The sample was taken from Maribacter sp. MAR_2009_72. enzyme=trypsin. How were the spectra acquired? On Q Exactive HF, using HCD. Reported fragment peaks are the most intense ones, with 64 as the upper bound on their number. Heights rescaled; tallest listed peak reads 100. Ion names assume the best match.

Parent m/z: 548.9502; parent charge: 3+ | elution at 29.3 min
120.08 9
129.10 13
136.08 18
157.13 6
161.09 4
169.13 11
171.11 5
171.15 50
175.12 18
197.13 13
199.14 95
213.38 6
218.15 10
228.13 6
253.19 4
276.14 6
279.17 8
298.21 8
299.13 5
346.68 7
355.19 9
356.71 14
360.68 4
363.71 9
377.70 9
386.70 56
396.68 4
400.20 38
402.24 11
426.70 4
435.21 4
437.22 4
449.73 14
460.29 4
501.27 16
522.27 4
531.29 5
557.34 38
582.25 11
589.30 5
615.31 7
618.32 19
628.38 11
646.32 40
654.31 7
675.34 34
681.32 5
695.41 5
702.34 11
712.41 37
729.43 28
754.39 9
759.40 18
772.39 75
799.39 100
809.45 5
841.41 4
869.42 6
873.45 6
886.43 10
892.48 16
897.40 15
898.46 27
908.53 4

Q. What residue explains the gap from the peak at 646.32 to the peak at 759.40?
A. It works out to 113.08, which fits leucine or isoleucine (L/I) (residue mass 113.08).

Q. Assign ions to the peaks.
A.
175.12 y1
402.24 y3
531.29 y4
618.32 y5
675.34 y6
772.39 y7
386.70 y7²⁺
886.43 y8
276.14 b2
589.30 b5
646.32 b6
759.40 b7
873.45 b8
437.22 b8²⁺
754.39 y7-H2O
377.70 y7-H2O²⁺
869.42 y8-NH3
435.21 y8-NH3²⁺
695.41 b7-CH4SO
809.45 b8-CH4SO

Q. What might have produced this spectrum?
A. M(+15.99)KAELGINPGSEQVR 99%
Probably co-isolated: VVVPSNPADAK [z=2] - b2 199.14, y2 218.15, b3 298.21, y5 501.27, y6 615.31, y7 702.34, y8 799.39, y9 898.46